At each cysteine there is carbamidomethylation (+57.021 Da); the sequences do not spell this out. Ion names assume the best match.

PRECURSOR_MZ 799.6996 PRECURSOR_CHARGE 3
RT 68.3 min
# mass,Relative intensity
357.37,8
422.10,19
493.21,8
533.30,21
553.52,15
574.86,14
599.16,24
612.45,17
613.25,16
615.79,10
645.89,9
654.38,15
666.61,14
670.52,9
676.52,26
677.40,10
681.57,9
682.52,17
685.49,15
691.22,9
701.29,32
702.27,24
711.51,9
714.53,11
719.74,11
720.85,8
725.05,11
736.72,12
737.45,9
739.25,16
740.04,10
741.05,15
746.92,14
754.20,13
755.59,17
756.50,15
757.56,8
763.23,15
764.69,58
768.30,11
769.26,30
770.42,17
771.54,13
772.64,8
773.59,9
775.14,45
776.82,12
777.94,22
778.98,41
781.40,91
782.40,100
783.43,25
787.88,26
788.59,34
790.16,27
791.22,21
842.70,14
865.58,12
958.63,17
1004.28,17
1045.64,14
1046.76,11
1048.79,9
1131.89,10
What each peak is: 533.30: b11(2+); 612.45: b13(2+); 666.61: y11(2+); 676.52: b14(2+); 719.74: b15(2+); 958.63: y7; 1004.28: b19(2+); 1045.64: y8; 1046.76: y8 iso1
Call: RPGGEPSPEGTTGQSYNQYSQR with an M+1 precursor, outside chance
Precursor neutral mass: 2396.077 Da (M+1 peak)

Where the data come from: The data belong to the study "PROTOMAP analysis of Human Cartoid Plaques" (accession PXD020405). Organism of origin: Homo sapiens. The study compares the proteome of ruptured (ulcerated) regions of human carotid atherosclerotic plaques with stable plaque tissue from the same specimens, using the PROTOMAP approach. Proteins were subjected to digestion with trypsin. Fragmentation mode: CID. MS2 resolution: low (0.5 m/z tolerance).